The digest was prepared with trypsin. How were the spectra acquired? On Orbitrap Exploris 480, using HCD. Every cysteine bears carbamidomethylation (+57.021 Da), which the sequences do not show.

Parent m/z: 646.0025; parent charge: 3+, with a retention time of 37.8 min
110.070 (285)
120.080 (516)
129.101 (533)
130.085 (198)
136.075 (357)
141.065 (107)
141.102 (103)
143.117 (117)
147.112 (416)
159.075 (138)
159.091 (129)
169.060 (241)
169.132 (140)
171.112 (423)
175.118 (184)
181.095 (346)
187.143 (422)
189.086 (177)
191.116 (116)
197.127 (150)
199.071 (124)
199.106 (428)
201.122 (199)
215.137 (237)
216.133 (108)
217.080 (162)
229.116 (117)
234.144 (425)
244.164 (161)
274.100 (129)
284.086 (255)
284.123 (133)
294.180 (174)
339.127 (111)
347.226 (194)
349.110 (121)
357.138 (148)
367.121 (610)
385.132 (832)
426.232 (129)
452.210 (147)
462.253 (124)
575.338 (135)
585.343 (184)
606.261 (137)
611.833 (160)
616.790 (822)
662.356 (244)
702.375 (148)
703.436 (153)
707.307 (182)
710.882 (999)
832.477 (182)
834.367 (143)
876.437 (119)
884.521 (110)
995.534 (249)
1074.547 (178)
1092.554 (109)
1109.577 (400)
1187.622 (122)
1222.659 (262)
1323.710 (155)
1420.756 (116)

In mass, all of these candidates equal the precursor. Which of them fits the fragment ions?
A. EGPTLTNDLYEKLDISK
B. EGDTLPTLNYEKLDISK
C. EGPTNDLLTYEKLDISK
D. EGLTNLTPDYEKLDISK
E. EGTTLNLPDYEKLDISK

B. Ion types: b and y; matched: 9 for A, 15 for B, 9 for C, 8 for D and 8 for E.

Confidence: 99%
Labelled peaks:
y12^2	710.882
b4-H2O	385.132
y1-H2O	129.101
int. PT	199.106
y2	234.144
int. PT-CO	171.112
int. TL-CO	187.143
y1	147.112
y9	1109.577
Y immonium	136.075
int. PT-H2O	181.095
y10	1222.659
b3-H2O	284.086
y8	995.534
y11^2	662.356
b2-H2O	169.060
int. TL	215.137
int. IS	201.122
y1-NH3	130.085
y3	347.226
y7	832.477
int. DT-CO	189.086
int. DT	217.080
y10^2	611.833
y11	1323.710
y6	703.436
int. TL-H2O	197.127
y12-NH3^2	702.375
a2	159.075
y5	575.338
int. PTLN	426.232
a3	274.100
int. DT-H2O	199.071
y4	462.253
int. LD	229.116
y12	1420.756
y9-NH3	1092.554
y2-H2O	216.133